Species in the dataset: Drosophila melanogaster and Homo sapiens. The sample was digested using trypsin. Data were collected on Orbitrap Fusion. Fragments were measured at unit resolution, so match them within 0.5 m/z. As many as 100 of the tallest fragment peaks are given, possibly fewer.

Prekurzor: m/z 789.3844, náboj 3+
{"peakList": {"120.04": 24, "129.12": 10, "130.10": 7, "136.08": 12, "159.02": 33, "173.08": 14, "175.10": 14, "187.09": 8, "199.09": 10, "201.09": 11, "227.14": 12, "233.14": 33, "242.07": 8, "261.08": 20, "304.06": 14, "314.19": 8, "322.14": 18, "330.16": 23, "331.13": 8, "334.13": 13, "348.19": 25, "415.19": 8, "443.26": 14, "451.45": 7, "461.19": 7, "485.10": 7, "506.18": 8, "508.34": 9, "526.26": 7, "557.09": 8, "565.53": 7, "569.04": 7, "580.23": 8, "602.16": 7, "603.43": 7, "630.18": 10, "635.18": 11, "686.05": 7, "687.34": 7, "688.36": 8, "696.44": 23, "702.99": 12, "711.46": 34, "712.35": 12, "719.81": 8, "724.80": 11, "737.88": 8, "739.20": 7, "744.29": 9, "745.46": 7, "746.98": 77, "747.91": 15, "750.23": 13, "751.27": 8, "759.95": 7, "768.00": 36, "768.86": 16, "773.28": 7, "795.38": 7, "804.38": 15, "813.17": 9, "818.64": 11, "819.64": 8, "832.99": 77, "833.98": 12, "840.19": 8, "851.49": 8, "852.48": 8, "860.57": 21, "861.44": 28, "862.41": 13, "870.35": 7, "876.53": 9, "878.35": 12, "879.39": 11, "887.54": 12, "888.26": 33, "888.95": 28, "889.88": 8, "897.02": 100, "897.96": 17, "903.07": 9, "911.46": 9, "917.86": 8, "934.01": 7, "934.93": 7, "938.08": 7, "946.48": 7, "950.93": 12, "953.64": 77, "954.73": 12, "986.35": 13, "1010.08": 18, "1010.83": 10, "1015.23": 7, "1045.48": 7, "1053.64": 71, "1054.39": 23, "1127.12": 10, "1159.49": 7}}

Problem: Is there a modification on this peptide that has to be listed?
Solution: No, there is none to report.

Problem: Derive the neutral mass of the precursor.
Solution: 2365.131 Da, where the mass equals 3 times (m/z − 1.00728).

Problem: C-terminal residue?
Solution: The residue is arginine (R).

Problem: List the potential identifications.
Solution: LFSLLQGDTPNEWREEEFR
Confidence: high

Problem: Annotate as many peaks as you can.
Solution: y1 at 175.10 | y2 at 322.14 | y4 at 580.23 | y7++ at 526.26 | y10++ at 696.44 | y11++ at 746.98 | y12++ at 804.38 | y13++ at 832.99 | y14++ at 897.02 | y15++ at 953.64 | y16++ at 1010.08 | y17++ at 1053.64 | y18++ at 1127.12 | b2 at 261.08 | b3 at 348.19 | b4 at 461.19 | y2-H2O at 304.06 | y10-H2O++ at 687.34 | y12-H2O++ at 795.38 | b3-H2O at 330.16 | b4-H2O at 443.26 | a2 at 233.14 | immonium F at 120.04 | immonium W at 159.02

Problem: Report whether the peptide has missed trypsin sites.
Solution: Cleavage was missed after R14, for a total of 1.